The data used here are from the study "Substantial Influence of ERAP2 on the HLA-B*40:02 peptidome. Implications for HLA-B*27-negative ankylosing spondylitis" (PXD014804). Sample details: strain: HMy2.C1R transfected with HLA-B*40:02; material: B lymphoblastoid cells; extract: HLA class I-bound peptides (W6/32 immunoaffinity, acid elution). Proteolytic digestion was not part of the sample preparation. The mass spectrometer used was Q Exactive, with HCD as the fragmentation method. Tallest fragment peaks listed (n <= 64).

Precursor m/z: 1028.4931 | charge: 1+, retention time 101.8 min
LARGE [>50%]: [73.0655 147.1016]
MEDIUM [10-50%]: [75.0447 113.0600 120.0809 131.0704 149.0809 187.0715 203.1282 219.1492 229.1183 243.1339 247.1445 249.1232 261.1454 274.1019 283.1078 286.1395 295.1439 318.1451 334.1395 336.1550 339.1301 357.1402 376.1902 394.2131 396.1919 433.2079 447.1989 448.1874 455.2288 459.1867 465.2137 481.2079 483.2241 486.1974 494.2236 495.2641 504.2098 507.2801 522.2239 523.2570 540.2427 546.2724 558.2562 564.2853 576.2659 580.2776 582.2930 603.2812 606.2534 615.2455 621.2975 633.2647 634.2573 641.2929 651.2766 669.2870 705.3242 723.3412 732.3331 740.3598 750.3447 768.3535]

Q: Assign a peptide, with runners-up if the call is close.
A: GESTFFVEL (secure, 99%)

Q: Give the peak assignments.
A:
120.0809  imm. F
187.0715  b_2
243.1339  y_2-H2O
261.1454  y_2
274.1019  b_3
318.1451  int. STF-H2O
336.1550  int. STF
357.1402  b_4-H2O
394.2131  int. FFV
396.1919  int. TFF
483.2241  int. STFF
494.2236  a_5
504.2098  b_5-H2O
507.2801  y_4
522.2239  b_5
523.2570  int. FFVE
641.2929  a_6
651.2766  b_6-H2O
669.2870  b_6
740.3598  a_7
750.3447  b_7-H2O
768.3535  b_7